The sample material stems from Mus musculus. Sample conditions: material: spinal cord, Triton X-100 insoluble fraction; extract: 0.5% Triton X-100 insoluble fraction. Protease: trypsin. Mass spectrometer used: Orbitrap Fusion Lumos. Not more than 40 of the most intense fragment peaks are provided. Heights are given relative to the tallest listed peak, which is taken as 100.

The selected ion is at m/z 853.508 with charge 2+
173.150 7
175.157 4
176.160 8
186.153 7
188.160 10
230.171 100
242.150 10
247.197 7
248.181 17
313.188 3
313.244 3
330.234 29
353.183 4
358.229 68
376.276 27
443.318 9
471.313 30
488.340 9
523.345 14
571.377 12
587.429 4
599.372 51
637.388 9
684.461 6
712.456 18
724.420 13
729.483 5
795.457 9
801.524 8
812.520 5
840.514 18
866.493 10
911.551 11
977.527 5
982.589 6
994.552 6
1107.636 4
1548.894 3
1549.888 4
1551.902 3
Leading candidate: (+229.16)-QLQLQAASNFK(+229.16) (near certain)
Mods: a TMT 6/10/11-plex tag on the N-terminus and a TMT 6/10/11-plex tag on K11; Chemical formula: C71[13C]8H130N18[15N]2O21; Backbone bonds with an ion: 10 of 10; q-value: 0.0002; Source protein: Casein kinase II subunit beta (Csnk2b, P67871); Residues: 198-208; Protein's organism: Mus musculus; Measured neutral mass: 1705.001 Da; Peptide ends: one end was not made by the enzyme
Peaks accounted for: 230.171 is whole tag | 242.150 is int LQ | 313.188 is int LQA | 330.234 is a1 | 358.229 is b1 | 376.276 is y1 | 443.318 is a2 | 471.313 is b2 | 523.345 is y2 | 571.377 is a3 | 599.372 is b3 | 637.388 is y3 | 684.461 is a4 | 712.456 is b4 | 724.420 is y4 | 795.457 is y5 | 812.520 is a5 | 840.514 is b5 | 866.493 is y6 | 911.551 is b6 | 977.527 is y7-NH3 | 982.589 is b7 | 994.552 is y7 | 1107.636 is y8